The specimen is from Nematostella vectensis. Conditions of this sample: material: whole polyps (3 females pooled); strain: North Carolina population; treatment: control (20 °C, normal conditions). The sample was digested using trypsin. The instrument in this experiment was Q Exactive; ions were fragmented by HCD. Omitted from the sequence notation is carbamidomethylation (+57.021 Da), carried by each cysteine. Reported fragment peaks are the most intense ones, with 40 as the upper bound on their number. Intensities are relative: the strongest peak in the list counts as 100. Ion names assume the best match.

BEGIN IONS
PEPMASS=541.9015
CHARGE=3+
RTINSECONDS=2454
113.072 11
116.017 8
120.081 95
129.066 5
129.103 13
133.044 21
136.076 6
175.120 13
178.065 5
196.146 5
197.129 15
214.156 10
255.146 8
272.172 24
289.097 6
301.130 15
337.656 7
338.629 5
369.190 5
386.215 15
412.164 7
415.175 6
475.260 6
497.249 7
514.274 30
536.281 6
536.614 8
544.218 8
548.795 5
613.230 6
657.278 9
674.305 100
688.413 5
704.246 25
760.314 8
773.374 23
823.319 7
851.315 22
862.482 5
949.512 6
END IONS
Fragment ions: 175.120 (y1) | 272.172 (y2) | 386.215 (y3) | 514.274 (y4) | 674.305 (y5) | 337.656 (y5^2) | 773.374 (y6) | 301.130 (b2) | 415.175 (b3) | 544.218 (b4) | 704.246 (b5) | 851.315 (b6) | 255.146 (y2-NH3) | 369.190 (y3-NH3) | 497.249 (y4-NH3) | 657.278 (y5-NH3) | 823.319 (a6) | 289.097 (internal CQ) | 120.081 (immonium F) | 133.044 (immonium C(cam)) | 136.076 (immonium Y)
Candidate peptides: {"YHNECFVCQNPR": "99%"}
Modified residues: only the fixed ones; Chemical formula: C68H98N22O21S2; Theoretical neutral mass: 1622.6718 Da; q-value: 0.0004; Protein: LIM zinc-binding domain-containing protein (NEMVEDRAFT_v1g127058, A7SQ31); Position in protein: 130-141; Precursor neutral mass: 1622.683 Da; Termini: one end was not made by the enzyme; Residues the ladder does not order: Y1-H2